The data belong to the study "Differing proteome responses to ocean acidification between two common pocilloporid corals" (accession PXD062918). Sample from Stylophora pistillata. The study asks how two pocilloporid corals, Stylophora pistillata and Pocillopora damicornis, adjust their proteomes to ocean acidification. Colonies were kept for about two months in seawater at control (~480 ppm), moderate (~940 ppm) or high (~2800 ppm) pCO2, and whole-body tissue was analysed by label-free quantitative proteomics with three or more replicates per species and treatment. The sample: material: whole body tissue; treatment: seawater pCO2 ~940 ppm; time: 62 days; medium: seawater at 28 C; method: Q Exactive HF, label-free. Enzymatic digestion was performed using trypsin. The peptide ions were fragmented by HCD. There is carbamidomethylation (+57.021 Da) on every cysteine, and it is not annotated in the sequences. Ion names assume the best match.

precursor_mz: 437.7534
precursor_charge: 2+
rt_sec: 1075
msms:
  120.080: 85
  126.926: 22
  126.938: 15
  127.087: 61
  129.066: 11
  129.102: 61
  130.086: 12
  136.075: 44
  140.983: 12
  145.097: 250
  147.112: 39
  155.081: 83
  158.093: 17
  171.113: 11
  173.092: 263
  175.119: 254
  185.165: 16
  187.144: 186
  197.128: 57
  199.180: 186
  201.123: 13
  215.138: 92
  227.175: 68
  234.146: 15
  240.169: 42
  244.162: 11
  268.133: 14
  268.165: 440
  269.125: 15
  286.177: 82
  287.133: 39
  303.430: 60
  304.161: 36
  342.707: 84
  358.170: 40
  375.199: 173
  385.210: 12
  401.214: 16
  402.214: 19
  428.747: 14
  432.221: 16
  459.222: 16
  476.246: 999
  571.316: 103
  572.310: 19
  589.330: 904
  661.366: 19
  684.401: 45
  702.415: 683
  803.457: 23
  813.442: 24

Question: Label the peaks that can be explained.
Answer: {"y4": 476.246, "y5": 589.330, "y6": 702.415, "b3-18": 268.165, "b2": 173.092, "y1": 175.119, "a2": 145.097, "internal LL-28": 199.180, "internal TL-28": 187.144, "y3": 375.199, "y5-18": 571.316, "internal TL": 215.138, "y6-18^2": 342.707, "b2-18": 155.081, "b3": 286.177, "internal LL": 227.175, "internal TL-18": 197.128, "y6-18": 684.401, "y3-17": 358.170, "y2-17": 287.133, "y2": 304.161, "y7": 803.457, "y1-17": 158.093, "y4-17": 459.222, "prec-18^2": 428.747}

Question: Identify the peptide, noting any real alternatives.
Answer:
- ATLLTAER: 99%